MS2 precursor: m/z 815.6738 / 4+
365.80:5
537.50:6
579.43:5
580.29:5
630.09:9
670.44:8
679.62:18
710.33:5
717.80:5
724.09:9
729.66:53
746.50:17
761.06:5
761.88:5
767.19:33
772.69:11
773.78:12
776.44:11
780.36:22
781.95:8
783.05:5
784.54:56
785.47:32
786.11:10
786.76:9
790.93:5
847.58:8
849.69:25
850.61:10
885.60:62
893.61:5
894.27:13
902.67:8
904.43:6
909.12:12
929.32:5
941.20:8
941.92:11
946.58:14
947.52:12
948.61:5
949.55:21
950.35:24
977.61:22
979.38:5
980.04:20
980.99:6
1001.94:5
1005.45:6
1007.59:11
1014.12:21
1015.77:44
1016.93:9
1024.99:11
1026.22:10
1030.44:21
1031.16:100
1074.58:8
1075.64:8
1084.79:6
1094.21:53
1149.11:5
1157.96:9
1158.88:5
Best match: AVAGSH(+57.02)PVAVQC(+57.02)QEAQLVVTVHRDLFGTGR
How sure: 45%
Could also be: (+57.02)-AVAGSHPVAVQC(+57.02)QEAQLVVTVHRDLFGTGR (20%)
Too few site-determining ions to place the modification firmly.
Observed mass: 3258.666 Da
Peak assignments (top candidate): 729.66 y19 3+ | 849.69 y15 2+ | 949.55 y17 2+ | 679.62 y12 2+ | 746.50 b14 2+ | 946.58 b10 | 894.27 y24 3+ or b17-NH3 2+ | 776.44 b8 | 630.09 y11 2+ | 1074.58 b11 | 781.95 b15 2+ | 847.58 b9 | 904.43 y8-NH3 | 580.29 b6 | 579.43 y10 2+

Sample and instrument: The sample originates from Gallus gallus. Sample details: strain: Lohmann Tradition laying hens; material: egg vitelline membrane; time: 28 days storage; treatment: storage at 20 °C. Enzyme: trypsin. Spectra were acquired on LTQ Orbitrap Velos. Low-resolution MS/MS; allow 0.5 m/z on fragment masses.